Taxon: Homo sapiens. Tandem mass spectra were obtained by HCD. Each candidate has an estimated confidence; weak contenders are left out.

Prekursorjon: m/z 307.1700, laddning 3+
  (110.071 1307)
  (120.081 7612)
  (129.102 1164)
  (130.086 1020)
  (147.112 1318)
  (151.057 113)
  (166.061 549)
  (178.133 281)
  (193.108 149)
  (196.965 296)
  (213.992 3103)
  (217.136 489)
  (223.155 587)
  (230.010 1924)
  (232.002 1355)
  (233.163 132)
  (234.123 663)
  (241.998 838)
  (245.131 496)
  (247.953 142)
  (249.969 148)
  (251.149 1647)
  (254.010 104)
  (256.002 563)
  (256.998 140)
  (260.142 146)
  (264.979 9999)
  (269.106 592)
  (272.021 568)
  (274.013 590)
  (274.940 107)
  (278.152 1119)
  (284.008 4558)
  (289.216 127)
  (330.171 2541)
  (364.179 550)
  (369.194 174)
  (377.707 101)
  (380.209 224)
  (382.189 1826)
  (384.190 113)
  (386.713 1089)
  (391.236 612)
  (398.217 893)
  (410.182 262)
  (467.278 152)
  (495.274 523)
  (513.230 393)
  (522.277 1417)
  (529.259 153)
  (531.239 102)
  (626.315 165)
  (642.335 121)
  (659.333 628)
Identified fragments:
mz,ion
120.08,imm F
330.17,y5²⁺
382.19,internal-LHM
522.28,y4
147.11,y1
110.07,imm H
129.10,y1-H2O
278.15,y2
386.71,y6²⁺
130.09,y1-NH3
398.22,b3
659.33,y5
391.24,y3
495.27,internal-LHML
513.23,internal-HMLM
380.21,b3-H2O
529.26,b4
260.14,y2-H2O
233.16,a2
642.34,b5
Possible sequences: {"FLHMLMK": "90%"}
Modifications: none; Molecular formula: C43H70N10O8S2; Theoretical neutral mass: 918.4820 Da; Mass error: +6.7 ppm; Explained intensity: 43%; Cleavages seen: 6 of 6; Protein match: Secretagogin (SCGN, O76038); Observed mass: 918.488 Da; Order not shown by the fragments: none